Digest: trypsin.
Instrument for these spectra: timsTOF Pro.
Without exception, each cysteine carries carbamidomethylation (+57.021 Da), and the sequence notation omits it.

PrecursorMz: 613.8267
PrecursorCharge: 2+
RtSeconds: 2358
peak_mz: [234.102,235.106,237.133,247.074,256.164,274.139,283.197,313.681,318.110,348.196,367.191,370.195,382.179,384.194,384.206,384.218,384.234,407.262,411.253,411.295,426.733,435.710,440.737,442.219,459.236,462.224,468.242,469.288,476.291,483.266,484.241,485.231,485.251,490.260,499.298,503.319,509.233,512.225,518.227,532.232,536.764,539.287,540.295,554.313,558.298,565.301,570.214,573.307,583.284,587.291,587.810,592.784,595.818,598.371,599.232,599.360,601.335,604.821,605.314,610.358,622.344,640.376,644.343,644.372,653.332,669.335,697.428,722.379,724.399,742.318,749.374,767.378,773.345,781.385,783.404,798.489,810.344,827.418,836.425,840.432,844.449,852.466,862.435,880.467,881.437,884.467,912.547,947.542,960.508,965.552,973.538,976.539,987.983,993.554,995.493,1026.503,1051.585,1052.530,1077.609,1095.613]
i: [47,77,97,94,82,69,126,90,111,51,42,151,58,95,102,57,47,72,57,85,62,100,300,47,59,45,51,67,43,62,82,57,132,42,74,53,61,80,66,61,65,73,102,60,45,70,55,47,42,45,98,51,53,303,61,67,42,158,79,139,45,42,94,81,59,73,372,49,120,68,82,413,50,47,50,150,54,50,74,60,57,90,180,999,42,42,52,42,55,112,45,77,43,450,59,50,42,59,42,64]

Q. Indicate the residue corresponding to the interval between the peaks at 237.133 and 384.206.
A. The residue mass of phenylalanine (F) is 147.068, which matches the gap of 147.073.

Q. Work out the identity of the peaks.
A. 237.133 [b2], 384.194 [b7++], 384.206 [b3], 440.737 [b8++], 485.251 [b4], 539.287 [b10-NH3++], 604.821 [parent-H2O++], 605.314 [parent-NH3++], 610.358 [PANLLT internal], 653.332 [b6], 724.399 [y7-H2O], 749.374 [b7-H2O], 767.378 [b7], 852.466 [a8], 880.467 [b8], 965.552 [a9], 976.539 [b9-NH3], 993.554 [b9]

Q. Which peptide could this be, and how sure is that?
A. {"VHFTPANLLTN": 0.98}

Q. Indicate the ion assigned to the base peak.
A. m/z 880.467 is b8: the first 8 residues (VHFTPANL), charge 1+.